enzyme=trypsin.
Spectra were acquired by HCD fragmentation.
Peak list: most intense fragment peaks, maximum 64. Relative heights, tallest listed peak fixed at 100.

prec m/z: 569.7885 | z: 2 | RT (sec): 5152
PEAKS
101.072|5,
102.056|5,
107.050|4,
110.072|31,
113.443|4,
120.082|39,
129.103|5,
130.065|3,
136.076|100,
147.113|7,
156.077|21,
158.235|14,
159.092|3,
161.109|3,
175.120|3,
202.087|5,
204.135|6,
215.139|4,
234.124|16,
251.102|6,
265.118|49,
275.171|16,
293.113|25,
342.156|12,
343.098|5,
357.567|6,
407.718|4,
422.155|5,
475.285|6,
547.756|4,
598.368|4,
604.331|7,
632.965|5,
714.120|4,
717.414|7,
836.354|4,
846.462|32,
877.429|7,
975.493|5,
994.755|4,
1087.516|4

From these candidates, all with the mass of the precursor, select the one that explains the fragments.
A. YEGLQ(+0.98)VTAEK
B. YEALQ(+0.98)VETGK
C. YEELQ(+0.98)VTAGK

YEELQ(+0.98)VTAGK, listed as C.

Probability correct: 0.99
Fragment ions:
imm. E	102.056
y1-H2O	129.103
imm. Y	136.076
y1	147.113
y2	204.135
a2	265.118
y3	275.171
b2	293.113
b3	422.155
y5	475.285
y6	604.331
y7	717.414
y8	846.462
y9	975.493